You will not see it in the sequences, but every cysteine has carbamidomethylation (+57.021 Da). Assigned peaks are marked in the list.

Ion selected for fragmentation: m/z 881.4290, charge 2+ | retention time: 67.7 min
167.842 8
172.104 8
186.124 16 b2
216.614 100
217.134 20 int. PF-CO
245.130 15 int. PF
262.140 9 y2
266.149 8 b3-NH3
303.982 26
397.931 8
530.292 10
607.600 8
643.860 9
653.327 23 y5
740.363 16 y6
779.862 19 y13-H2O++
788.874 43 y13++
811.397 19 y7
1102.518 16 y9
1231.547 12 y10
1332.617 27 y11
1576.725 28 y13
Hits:
1. GKPFTEYQASPFFDK - 99%
Elemental formula: C84H116N18O24 | Monoisotopic mass: 1760.8410 Da | Mass error: +1.4 ppm | Share of listed intensity explained: 61% | Bond coverage: 8 of 14 | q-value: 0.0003 | From protein: Rhodopsin kinase grk7a (grk7a, Q49HM9) | Location: 155-169 | Observed mass: 1760.843 Da

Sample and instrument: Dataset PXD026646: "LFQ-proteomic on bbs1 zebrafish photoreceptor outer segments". Derived from Danio rerio. Conditions of this sample: material: photoreceptor outer segments (retina); genotype: wild type sibling; time: adult, 5 months; extract: sucrose gradient enriched outer segments. Digestion of the proteins employed trypsin. Acquisition: HCD on Q Exactive HF.